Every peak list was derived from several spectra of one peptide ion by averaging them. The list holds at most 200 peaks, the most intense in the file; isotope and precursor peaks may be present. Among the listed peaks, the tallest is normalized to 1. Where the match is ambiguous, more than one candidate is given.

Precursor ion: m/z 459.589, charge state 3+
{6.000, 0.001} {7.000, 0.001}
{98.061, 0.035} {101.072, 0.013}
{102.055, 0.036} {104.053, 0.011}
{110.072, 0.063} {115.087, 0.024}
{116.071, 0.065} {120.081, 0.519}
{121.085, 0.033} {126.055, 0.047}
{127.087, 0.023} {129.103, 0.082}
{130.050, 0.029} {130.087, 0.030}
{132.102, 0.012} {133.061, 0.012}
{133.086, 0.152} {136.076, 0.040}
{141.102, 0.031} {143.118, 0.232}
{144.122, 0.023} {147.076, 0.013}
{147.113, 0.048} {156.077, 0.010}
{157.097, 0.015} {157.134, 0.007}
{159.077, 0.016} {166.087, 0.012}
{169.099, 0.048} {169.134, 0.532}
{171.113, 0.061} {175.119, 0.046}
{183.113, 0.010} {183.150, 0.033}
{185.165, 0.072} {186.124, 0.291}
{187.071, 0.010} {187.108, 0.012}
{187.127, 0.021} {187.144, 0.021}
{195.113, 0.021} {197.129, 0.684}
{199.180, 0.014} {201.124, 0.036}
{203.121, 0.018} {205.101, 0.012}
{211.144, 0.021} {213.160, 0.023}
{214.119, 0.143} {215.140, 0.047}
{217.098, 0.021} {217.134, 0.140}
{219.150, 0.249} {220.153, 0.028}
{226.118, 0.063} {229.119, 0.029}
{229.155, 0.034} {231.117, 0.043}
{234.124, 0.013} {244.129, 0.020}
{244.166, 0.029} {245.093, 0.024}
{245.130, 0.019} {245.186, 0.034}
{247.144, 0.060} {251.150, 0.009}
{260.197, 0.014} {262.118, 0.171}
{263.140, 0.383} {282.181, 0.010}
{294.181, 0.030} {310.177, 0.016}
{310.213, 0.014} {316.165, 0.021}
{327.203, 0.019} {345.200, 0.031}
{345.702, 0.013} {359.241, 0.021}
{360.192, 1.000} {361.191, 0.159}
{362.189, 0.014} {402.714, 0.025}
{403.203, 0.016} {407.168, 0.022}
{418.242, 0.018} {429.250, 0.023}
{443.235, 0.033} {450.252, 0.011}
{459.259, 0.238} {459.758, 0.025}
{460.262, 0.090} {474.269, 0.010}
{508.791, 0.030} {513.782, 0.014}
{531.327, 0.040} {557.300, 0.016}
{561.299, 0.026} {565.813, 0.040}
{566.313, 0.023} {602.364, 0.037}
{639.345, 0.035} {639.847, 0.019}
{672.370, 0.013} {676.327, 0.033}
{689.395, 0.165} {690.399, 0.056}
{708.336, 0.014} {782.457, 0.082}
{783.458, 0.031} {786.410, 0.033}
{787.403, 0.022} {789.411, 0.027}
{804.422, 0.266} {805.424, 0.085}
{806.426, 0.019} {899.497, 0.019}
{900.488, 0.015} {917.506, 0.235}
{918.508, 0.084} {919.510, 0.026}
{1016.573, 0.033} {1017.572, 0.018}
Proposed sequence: VFNVIDSALRDK
Estimated confidence: 99%
Theoretical neutral mass: 1375.7460 Da
Bond coverage: 10 of 11
Annotated peaks:
120.081  immonium F
804.422  y7
219.150  a2
917.506  y8
689.395  y6
361.191  int. FNV
805.424  y7 13C
918.508  y8 13C
129.103  y1-H2O
247.144  b2
690.399  y6 13C
147.113  y1
565.813  y10++
531.327  y4
602.364  y5
639.345  y11++
786.410  y7-H2O
1016.573  y9
121.085  immonium F 13C
345.200  y6++
130.087  y1-NH3
508.791  y9++
220.153  a2 13C
919.510  y8 13C2
402.714  y7++
566.313  y10++ 13C
787.403  y7-NH3
244.129  y2-H2O
806.426  y7 13C2
899.497  y8-H2O
327.203  int. NVI
639.847  y11++ 13C
1017.572  y9 13C
418.242  y3
557.300  y10-NH3++
900.488  y8-NH3
362.189  int. FNV 13C
345.702  y6++ 13C
672.370  y6-NH3
450.252  y8-H2O++
474.269  int. FNVI

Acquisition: Sample: Escherichia coli. Method used for fragmentation: HCD.